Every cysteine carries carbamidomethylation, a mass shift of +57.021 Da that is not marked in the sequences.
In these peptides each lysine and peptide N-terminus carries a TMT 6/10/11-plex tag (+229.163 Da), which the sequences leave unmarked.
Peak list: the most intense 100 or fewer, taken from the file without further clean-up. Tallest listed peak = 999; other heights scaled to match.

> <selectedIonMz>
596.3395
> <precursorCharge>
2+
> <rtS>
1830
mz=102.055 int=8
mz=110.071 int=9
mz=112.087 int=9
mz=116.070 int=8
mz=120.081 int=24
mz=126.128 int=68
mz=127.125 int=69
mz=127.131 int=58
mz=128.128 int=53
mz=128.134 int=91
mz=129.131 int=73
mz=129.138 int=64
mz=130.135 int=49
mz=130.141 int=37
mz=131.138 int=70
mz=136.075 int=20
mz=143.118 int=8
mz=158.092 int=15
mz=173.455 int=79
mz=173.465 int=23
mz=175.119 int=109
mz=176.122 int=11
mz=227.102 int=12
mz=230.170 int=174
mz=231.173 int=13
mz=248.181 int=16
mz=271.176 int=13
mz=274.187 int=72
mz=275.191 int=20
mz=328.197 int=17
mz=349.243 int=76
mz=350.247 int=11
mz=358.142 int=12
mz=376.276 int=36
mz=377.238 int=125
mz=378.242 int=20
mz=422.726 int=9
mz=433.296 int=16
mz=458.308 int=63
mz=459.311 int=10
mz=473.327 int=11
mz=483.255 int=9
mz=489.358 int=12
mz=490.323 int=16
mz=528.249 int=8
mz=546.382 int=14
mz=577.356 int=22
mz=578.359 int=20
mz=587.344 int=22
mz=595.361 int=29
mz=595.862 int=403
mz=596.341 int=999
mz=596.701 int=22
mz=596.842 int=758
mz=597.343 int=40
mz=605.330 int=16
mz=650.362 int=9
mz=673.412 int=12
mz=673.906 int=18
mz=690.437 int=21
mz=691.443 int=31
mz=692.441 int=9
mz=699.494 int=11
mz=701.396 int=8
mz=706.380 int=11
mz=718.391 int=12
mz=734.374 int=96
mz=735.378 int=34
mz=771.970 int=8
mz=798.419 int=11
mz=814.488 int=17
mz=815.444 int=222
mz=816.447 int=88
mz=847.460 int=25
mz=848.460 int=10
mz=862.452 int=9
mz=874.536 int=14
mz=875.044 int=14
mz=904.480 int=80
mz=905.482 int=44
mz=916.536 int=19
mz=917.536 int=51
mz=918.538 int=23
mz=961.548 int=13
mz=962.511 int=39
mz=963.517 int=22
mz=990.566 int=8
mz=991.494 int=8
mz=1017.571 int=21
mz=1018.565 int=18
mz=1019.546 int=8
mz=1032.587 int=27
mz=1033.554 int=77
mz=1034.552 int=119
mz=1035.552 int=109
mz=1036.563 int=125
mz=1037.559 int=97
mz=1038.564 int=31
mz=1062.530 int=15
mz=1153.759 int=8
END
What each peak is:
175.119  y1
458.308  y4
718.391  y6
815.444  y7
377.238  b1
605.330  b3
734.374  b4
847.460  b5
904.480  b6
1017.571  b7
158.092  y1-NH3
271.176  y2-NH3
328.197  y3-NH3
798.419  y7-NH3
349.243  a1
706.380  a4
596.341  prec(2+)
358.142  internal PME
528.249  internal PMELG
102.055  immonium E
112.087  immonium R-NH3
120.081  immonium F
230.170  tag ion
126.128  tag reporter
127.125  tag reporter
127.131  tag reporter
128.128  tag reporter
128.134  tag reporter
129.131  tag reporter
129.138  tag reporter
130.135  tag reporter
130.141  tag reporter
131.138  tag reporter
176.122  y1 M+1
231.173  tag ion M+1
350.247  a1 M+1
378.242  b1 M+1
459.311  y4 M+1
596.842  prec(2+) M+1
597.343  prec(2+) M+2
735.378  b4 M+1
816.447  y7 M+1
848.460  b5 M+1
905.482  b6 M+1
Ranking:
1) FPMELGIR 99%
Modifications: only the fixed ones
Formula: C52[13C]4H91N12[15N]O13S
Error: -3.4 ppm
Share of listed intensity explained: 67%
Bond coverage: 7 of 7
Protein match: EF-hand domain-containing family member B (EFHB, Q8N7U6)
Location: 26-33
Neutral mass: 1190.664 Da
Order not fixed by the main ion series: none

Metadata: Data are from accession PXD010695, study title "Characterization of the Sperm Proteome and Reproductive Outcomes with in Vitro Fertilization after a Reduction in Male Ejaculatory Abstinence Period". The origin of the sample is Homo sapiens. Digested with trypsin. The spectra come from Orbitrap Fusion, and fragmentation was by HCD.